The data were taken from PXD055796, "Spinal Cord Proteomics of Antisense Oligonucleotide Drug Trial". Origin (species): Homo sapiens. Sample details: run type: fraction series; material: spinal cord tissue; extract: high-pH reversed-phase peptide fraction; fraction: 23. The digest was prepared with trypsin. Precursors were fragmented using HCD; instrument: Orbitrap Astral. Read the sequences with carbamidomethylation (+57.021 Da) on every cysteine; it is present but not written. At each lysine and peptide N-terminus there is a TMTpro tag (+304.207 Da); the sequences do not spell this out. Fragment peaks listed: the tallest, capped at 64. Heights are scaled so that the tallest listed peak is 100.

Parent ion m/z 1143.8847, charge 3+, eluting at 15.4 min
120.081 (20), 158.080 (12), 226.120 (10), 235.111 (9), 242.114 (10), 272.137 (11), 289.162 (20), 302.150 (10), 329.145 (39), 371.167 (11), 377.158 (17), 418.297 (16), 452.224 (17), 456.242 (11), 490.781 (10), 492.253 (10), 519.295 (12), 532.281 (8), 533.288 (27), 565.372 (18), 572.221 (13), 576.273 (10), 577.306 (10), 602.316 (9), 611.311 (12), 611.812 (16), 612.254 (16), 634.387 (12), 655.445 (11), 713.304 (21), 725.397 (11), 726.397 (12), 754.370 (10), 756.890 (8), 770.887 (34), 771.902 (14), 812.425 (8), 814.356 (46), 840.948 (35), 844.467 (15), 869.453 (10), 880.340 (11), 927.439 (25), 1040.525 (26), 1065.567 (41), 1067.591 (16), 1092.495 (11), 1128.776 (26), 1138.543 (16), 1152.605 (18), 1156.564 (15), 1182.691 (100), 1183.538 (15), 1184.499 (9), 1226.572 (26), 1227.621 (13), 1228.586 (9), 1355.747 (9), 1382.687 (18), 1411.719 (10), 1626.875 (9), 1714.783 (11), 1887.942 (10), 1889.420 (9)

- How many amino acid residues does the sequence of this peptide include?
  Number of residues: 29.

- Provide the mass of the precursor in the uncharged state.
  Take the m/z, subtract 1.00728, multiply what remains by 3, and you get 3428.632 Da.

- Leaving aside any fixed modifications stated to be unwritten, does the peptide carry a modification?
  Negative.

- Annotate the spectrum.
  120.08 [F immonium] | 242.11 [internal-SGP] | 272.14 [y3-NH3] | 289.16 [y3] | 418.30 [b1] | 452.22 [y4] | 565.37 [b2] | 612.25 [y5] | 713.30 [y6] | 725.40 [b3] | 812.43 [b4] | 814.36 [y7] | 869.45 [b5] | 927.44 [y8] | 1040.53 [y9] | 1065.57 [b7] | 1152.61 [b8] | 1226.57 [y11] | 1382.69 [y13] | 1411.72 [b11] | 1887.94 [b15]

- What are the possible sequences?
  LFCSGPVSSATFLESCGVADLITTCYGGR
Confidence: near certain
Competing matches: none found

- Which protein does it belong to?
  Glycerol-3-phosphate dehydrogenase [NAD(+)], cytoplasmic (GPD1, P21695), residues 241 to 269.

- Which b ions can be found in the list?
  b1, b2, b3, b4, b5, b7, b8, b11 and b15.